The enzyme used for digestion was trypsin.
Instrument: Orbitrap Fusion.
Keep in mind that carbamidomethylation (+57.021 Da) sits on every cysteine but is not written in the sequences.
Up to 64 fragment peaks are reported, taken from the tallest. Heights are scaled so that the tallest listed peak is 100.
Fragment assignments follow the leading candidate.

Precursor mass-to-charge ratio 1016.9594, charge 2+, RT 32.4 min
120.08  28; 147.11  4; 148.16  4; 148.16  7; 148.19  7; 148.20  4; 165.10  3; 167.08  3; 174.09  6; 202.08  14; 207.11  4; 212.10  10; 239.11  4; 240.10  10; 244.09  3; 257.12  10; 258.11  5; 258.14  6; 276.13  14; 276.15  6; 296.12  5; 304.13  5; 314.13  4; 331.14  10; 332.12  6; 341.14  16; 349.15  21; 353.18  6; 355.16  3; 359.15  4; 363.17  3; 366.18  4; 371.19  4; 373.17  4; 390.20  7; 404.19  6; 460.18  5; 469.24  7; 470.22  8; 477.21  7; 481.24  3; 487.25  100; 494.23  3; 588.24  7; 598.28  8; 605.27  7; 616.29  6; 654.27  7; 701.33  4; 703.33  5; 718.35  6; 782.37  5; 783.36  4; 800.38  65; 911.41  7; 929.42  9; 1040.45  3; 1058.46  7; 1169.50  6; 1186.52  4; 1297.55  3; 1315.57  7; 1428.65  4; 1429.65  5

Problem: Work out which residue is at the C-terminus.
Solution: The residue is lysine (K).

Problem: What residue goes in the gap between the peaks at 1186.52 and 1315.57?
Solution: The distance between the peaks is 129.05, which fits the residue mass of glutamate (E), 129.04.

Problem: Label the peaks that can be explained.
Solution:
m/z 147.11: y1 +K
m/z 276.15: y2 +E
m/z 390.20: y3 +N
m/z 487.25: y4 +P
m/z 616.29: y5 +E
m/z 703.33: y6 +S
m/z 800.38: y7 +P
m/z 929.42: y8 +E
m/z 1058.46: y9 +E
m/z 1186.52: y10 +Q
m/z 1315.57: y11 +E
m/z 1428.65: y12 +L
m/z 202.08: b2 +NS
m/z 349.15: b3 +F
m/z 477.21: b4 +Q
m/z 605.27: b5 +Q
m/z 718.35: b6 +L
m/z 258.14: y2-H2O
m/z 373.17: y3-NH3
m/z 469.24: y4-H2O
m/z 470.22: y4-NH3
m/z 598.28: y5-H2O
m/z 782.37: y7-H2O
m/z 911.41: y8-H2O
m/z 1040.45: y9-H2O
m/z 1169.50: y10-NH3
m/z 1297.55: y11-H2O
m/z 331.14: b3-H2O
m/z 332.12: b3-NH3
m/z 460.18: b4-NH3
m/z 588.24: b5-NH3
m/z 701.33: b6-NH3
m/z 174.09: a2
m/z 212.10: internal PN
m/z 240.10: internal EQ-H2O
m/z 244.09: internal NE
m/z 257.12: internal QQ
m/z 258.11: internal EQ
m/z 276.13: internal FQ
m/z 296.12: internal EPS-H2O
m/z 314.13: internal EPS
m/z 341.14: internal EPN
m/z 353.18: internal QLE-H2O
m/z 363.17: internal SFQ
m/z 371.19: internal QLE
m/z 404.19: internal FQQ
m/z 654.27: internal PSEPNE
m/z 120.08: imm F
m/z 1429.65: y12+i

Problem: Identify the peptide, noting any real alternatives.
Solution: NSFQQLEQEEPSEPNEK
Assignment confidence: 0.99
Close rivals: none close

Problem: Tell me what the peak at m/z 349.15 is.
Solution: m/z 349.15 is due to b3, that is, the first 3 residues (NSF), charge 1+.

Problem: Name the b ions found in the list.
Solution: b2, b3, b4, b5 and b6.

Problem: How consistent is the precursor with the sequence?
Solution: Referenced to the computed m/z of 1016.9583, the error is +1.0 ppm.